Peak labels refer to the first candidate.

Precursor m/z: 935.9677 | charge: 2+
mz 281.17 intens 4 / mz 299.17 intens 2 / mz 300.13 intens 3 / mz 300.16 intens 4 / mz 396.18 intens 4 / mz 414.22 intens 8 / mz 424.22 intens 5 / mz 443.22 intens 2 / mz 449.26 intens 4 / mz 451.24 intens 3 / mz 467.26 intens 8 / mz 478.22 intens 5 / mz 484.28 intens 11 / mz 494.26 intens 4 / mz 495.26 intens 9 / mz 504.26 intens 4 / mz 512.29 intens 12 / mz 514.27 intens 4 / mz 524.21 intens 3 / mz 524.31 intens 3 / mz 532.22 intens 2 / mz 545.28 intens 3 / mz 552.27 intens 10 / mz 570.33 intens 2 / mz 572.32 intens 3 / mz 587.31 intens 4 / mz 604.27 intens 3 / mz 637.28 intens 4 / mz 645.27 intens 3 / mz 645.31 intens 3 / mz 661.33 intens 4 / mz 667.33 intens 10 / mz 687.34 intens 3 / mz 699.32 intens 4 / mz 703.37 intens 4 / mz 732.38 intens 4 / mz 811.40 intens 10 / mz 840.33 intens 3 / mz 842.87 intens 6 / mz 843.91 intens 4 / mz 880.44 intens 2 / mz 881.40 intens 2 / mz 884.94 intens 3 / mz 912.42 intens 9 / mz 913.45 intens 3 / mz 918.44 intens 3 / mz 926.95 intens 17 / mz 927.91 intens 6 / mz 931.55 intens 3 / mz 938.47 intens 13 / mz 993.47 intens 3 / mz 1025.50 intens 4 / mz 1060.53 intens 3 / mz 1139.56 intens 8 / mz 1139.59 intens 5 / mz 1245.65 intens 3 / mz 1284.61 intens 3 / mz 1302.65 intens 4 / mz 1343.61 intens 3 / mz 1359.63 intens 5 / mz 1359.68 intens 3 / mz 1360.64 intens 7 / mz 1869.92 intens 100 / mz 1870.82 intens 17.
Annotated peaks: y4 = 504.26 | y5 = 667.33 | y7 = 811.40 | y8 = 912.42 | y9 = 1025.50 | y10 = 1139.56 | y12 = 1359.63 | y15(2+) = 843.91 | b3 = 299.17 | b5 = 512.29 | b7 = 732.38 | b10 = 1060.53 | y11-18 = 1284.61 | b4-17 = 396.18 | b5-17 = 495.26 | b6-17 = 552.27 | a5 = 484.28 | precursor-18(2+) = 926.95 | int(ANN) = 300.13 | y12+i = 1360.64
Plausible peptides:
* LANNVGYNLTGSYLN(+0.98)EK	0.85
Modified residues: deamidation on N15 | Precursor mass error: +5.3 ppm | Matched intensity: 33% | Backbone bonds with an ion: 9 of 16 | Species: Flavobacterium johnsoniae | Neutral mass: 1869.921 Da

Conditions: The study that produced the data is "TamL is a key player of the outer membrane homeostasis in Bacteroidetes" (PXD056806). The sample derives from Flavobacterium johnsoniae. The study asks what the TamA-like lipoprotein TamL does in the Bacteroidota Flavobacterium johnsoniae, using an IPTG-controlled TamL depletion strain. Cells were grown with IPTG (TamL expressed) or without it (TamL depleted), and outer membrane fractions and outer membrane vesicles were compared by label-free proteomics, with lipidomics and pull-downs as further analyses. enzyme=trypsin. Note that the instrument was timsTOF Pro.